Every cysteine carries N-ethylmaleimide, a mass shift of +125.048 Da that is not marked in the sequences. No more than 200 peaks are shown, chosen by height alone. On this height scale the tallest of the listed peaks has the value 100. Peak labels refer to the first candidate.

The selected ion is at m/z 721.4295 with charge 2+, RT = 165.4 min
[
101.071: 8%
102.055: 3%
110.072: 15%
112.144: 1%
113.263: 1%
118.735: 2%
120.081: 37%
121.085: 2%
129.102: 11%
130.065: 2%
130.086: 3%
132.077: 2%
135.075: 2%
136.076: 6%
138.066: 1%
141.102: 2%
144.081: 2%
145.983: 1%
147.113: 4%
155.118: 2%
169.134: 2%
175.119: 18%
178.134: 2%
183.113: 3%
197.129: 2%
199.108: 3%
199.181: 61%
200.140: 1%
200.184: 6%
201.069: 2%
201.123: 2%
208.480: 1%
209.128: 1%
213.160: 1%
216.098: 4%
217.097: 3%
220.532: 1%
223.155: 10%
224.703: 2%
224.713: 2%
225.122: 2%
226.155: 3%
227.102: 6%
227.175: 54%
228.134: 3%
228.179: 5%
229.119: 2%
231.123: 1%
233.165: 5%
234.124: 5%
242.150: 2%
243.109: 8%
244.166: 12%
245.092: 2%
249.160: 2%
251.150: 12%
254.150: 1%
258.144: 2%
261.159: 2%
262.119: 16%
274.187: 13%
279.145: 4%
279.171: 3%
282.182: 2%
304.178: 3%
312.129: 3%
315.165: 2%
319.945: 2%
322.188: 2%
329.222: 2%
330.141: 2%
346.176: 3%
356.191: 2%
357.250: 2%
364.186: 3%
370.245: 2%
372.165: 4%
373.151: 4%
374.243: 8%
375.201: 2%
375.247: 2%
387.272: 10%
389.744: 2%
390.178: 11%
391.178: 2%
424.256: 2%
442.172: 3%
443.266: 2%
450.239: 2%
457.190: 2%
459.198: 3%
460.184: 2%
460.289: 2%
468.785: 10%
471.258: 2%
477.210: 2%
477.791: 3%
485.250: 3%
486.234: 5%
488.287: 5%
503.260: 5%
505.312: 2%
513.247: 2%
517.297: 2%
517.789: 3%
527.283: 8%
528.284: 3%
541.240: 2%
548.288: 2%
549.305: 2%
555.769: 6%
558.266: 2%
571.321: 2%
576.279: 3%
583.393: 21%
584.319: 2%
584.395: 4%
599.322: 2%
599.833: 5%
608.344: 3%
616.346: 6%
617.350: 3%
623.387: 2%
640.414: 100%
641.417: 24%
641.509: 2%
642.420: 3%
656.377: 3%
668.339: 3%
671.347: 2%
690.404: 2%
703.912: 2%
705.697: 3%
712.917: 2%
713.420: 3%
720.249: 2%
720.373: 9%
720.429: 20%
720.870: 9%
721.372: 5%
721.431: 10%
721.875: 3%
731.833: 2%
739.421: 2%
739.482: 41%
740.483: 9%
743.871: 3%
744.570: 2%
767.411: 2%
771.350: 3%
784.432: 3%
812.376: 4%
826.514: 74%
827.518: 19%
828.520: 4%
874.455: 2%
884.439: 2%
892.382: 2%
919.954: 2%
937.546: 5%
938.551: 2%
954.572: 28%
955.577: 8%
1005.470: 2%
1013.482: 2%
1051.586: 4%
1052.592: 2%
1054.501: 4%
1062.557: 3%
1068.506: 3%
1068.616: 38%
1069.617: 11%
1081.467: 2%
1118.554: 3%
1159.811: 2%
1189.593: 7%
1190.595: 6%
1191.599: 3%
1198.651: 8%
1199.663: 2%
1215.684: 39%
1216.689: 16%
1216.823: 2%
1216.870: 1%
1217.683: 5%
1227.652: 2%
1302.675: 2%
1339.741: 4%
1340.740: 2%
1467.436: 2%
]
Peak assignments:
175.119 y1 +R
274.187 y2 +V
387.272 y3 +I
583.393 y5 +PV
640.414 y6 +G
739.482 y7 +V
370.245 y7²⁺
826.514 y8 +S
954.572 y9 +Q
477.791 y9²⁺
1068.616 y10 +N
1215.684 y11 +F
608.344 y11²⁺
227.175 b2 +LI
374.243 b3 +F
488.287 b4 +N
616.346 b5 +Q
623.387 y6-NH3
937.546 y9-NH3
468.785 y9-H2O²⁺
1051.586 y10-NH3
1198.651 y11-NH3
599.833 y11-NH3²⁺
656.377 y12-NH3²⁺
471.258 b4-NH3
599.322 b5-NH3
784.432 b7-H2O
199.181 a2
460.289 a4
712.917 prec-NH3²⁺
721.431 prec²⁺
169.134 int. PV-CO
197.129 int. PV
213.160 int. VI
216.098 int. QS
233.165 int. IF-CO
234.124 int. FN-CO
243.109 int. NQ
254.150 int. VGP
261.159 int. IF
262.119 int. FN
312.129 int. NQS-H2O
315.165 int. QSV
330.141 int. NQS
375.201 int. IFN
390.178 int. FNQ
477.210 int. FNQS
503.260 int. IFNQ
101.071 imm. Q
120.081 imm. F
121.085 imm. F M+1
200.184 a2 M+1
228.179 b2 M+1
375.247 b3 M+1
391.178 int. FNQ M+1
584.395 y5 M+1
617.350 b5 M+1
641.417 y6 M+1
642.420 y6 M+2
713.420 prec-NH3²⁺ M+1
740.483 y7 M+1
827.518 y8 M+1
828.520 y8 M+2
938.551 y9-NH3 M+1
955.577 y9 M+1
1052.592 y10-NH3 M+1
1069.617 y10 M+1
1199.663 y11-NH3 M+1
1216.689 y11 M+1
1217.683 y11 M+2
First choice: LIFNQSVGPVIVR (prob. 99%)
Mods: none
Theoretical neutral mass: 1440.8453 Da
Intensity explained: 68%
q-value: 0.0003
Neutral mass: 1440.844 Da
Order not fixed by the main ion series: P9-V10
Apparently also in the isolation window: AYHLVCLEPELDEPPEGK, 3+, precursor 722.01. Ions: y1 147.113, b3 372.165, b4 485.250, y5 527.283, b5 584.319, y7 771.350, b6 812.376, y8 884.439, y9 1013.482, b8 1054.501

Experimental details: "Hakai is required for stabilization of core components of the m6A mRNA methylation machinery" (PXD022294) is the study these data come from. Organism(s): Drosophila melanogaster. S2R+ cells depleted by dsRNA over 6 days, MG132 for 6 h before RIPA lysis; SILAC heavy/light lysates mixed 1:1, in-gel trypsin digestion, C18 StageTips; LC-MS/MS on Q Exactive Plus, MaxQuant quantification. Sample conditions: strain: S2R+; material: cells; genotype: control knockdown (lacZ dsRNA). Enzymatic digestion was performed using trypsin. Recorded with HCD fragmentation (instrument: Q Exactive Plus).